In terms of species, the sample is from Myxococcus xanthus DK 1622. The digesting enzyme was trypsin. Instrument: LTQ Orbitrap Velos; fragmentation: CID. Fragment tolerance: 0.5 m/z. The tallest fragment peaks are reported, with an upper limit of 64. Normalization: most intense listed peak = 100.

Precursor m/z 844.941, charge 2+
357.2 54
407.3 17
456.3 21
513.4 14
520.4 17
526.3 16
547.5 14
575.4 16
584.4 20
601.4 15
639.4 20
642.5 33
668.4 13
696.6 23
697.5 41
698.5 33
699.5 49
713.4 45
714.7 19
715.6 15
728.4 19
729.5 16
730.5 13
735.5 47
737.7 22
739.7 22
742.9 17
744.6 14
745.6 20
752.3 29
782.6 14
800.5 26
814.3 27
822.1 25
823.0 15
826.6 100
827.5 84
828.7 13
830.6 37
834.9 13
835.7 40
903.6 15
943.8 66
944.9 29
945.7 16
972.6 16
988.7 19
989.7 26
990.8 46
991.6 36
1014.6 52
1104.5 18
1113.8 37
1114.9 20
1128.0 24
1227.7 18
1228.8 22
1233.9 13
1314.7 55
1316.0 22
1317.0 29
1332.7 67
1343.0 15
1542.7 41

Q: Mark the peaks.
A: 357.2 (y3) | 456.3 (y4) | 513.4 (y5) | 584.4 (y6) | 699.5 (y7) | 830.6 (y8) | 943.8 (y9) | 1014.6 (y10) | 1228.8 (y12) | 1343.0 (y14) | 752.3 (y15(2+)) | 990.8 (b10) | 1332.7 (b14) | 1542.7 (b16) | 728.4 (b8-18) | 972.6 (b10-18) | 1314.7 (b14-18) | 835.7 (parent-18(2+)) | 944.9 (y9 iso1) | 991.6 (b10 iso1)

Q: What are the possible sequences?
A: SVC[Carbamidomethyl]GGTLALMDAGVPLK
Certainty: 99%

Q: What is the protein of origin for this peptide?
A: Polyribonucleotide nucleotidyltransferase (pnp, Q1DAM1), residues 442 to 458.

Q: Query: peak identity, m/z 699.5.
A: Peak at m/z 699.5, assigned y7: the last 7 residues (DAGVPLK), charge 1+.

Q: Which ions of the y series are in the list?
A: y3, y4, y5, y6, y7, y8, y9, y10, y12, y14 and y15.

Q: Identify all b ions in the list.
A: b10, b14 and b16.